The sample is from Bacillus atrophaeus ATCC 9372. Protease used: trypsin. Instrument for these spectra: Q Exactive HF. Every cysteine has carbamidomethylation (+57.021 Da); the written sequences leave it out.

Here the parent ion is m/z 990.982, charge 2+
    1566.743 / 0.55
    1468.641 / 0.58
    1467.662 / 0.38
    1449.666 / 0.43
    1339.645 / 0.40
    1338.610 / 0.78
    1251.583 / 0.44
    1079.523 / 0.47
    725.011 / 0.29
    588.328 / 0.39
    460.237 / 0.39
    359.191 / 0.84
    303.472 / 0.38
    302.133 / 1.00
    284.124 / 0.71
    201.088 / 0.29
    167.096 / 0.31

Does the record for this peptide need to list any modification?
No reportable modification.

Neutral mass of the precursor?
First m/z − 1.00728, then × 2: 1979.949 Da.

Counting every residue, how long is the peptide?
Residues: 18.

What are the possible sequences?
AETIVESGDGWTFKTPDK
Confidence in the match: 99%
Runners-up: none

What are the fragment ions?
- b_2, 201.088
- b_3-H2O, 284.124
- b_3, 302.133
- y_3, 359.191
- y_4, 460.237
- y_5, 588.328
- y_11, 1251.583
- y_12, 1338.610
- y_13-H2O, 1449.666
- y_13, 1467.662
- y_14, 1566.743

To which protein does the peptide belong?
Methionine aminopeptidase (map, A0ABN3Z8L6), residues 209 to 226.

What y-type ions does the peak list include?
y3, y4, y5, y11, y12, y13 and y14.